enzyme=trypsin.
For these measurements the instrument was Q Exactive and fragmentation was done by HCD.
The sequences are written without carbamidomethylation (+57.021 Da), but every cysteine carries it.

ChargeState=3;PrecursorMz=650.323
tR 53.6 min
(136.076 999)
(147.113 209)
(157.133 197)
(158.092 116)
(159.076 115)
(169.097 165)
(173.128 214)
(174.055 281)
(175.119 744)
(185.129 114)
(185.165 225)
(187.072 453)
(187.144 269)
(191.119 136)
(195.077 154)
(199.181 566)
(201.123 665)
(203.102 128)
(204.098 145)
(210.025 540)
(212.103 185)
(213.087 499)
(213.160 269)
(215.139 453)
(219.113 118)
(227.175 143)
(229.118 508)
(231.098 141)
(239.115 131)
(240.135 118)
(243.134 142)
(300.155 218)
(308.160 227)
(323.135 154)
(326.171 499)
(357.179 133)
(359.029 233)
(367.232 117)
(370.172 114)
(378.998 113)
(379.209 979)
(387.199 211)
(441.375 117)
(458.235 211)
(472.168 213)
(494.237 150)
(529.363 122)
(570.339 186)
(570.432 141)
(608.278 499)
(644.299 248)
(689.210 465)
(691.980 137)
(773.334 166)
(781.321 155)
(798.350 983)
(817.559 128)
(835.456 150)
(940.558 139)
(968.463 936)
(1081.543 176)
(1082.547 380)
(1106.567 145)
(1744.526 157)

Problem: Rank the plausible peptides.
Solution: ETLIYTM[Oxidation]LGLW[Trp->Kynurenin]NDGFR (90%)

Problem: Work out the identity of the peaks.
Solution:
* 136.076 = Y immonium
* 158.092 = y1-NH3
* 175.119 = y1
* 203.102 = a2
* 213.087 = b2-H2O
* 231.098 = b2
* 326.171 = b3-H2O
* 379.209 = y3
* 494.237 = y4
* 608.278 = y5
* 781.321 = y6-NH3
* 798.350 = y6
* 968.463 = y8
* 1081.543 = y9

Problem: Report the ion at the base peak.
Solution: That's Y immonium at m/z 136.076, in other words the immonium ion of tyrosine.

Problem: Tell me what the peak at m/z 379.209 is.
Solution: The ion observed at m/z 379.209 is y3. It represents the last 3 residues (GFR), charge 1+.

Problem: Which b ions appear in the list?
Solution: b2.